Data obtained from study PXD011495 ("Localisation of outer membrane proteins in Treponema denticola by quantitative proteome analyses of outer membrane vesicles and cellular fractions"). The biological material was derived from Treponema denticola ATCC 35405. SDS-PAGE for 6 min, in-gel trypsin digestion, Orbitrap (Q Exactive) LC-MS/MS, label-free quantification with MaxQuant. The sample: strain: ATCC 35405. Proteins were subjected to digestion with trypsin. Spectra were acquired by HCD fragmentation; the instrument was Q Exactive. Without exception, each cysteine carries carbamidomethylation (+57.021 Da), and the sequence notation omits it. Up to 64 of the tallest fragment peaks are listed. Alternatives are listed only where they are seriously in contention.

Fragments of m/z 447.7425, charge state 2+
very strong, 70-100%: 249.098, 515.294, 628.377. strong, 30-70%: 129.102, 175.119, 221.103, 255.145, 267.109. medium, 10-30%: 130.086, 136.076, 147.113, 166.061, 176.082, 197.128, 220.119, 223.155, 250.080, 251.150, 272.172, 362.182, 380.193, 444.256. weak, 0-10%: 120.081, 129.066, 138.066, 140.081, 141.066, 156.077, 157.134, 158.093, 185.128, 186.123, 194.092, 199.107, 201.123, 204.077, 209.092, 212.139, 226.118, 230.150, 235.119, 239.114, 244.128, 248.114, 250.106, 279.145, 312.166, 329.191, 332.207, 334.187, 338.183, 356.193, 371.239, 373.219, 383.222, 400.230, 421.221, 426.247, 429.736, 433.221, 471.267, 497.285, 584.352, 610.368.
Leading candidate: Q[+0.9840]HLAATPR
Conf.: 99%
PTMs: deamidation on Q1
Theoretical neutral mass: 893.4719 Da
Matched intensity: 62%
Bonds covered: 7 of 7
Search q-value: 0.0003
Species: Treponema denticola
Residues whose order the peaks leave open: none
Fragment matches: 175.12 y1; 272.17 y2; 373.22 y3; 444.26 y4; 515.29 y5; 628.38 y6; 383.22 y7(2+); 267.11 b2; 380.19 b3; 226.12 b4(2+); 158.09 y1-NH3; 255.15 y2-NH3; 356.19 y3-NH3; 426.25 y4-H2O; 497.29 y5-H2O; 610.37 y6-H2O; 249.10 b2-H2O; 250.08 b2-NH3; 362.18 b3-H2O; 433.22 b4-H2O; 239.11 a2; 157.13 internal LA-CO; 185.13 internal LA; 199.11 internal TP; 223.16 internal HL-CO; 244.13 internal AAT; 251.15 internal HL